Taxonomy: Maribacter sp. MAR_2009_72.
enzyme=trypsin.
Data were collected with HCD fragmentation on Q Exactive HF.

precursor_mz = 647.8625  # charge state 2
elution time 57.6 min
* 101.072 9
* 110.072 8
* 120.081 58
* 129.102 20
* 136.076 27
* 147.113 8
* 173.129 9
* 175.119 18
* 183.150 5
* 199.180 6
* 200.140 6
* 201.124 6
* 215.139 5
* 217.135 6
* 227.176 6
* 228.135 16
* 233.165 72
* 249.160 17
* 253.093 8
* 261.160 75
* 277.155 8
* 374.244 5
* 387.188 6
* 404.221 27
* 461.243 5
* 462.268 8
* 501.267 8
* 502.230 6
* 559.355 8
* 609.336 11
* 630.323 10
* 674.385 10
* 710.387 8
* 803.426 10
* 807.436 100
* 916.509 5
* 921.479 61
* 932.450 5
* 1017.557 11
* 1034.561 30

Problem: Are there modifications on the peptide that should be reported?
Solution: No.

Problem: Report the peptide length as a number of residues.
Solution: A total of 11 residues.

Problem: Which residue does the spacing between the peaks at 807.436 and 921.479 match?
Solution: The residue matching the gap of 114.043 is asparagine (N), residue mass 114.043.

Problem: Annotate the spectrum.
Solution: y1 +R 175.12, y4 +STV 462.27, y5 +F 609.34, y6 +T 710.39, y7 +P 807.44, y7++ 404.22, y8 +N 921.48, y8++ 461.24, y9 +I 1034.56, b2 +FL 261.16, b3 +I 374.24, a2 233.17, internal TV-CO 173.13, internal LI-CO 199.18, internal IN-CO 200.14, internal TV 201.12, internal LI 227.18, internal IN 228.14, imm(F) 120.08

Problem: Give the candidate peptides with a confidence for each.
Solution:
1) FLINPTFSTVR 99%

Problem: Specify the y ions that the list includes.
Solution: y1, y4, y5, y6, y7, y8 and y9.

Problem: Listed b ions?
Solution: b2 and b3.

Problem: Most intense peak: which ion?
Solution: The signal at m/z 807.436 corresponds to y7, namely the last 7 residues (PTFSTVR), charge 1+.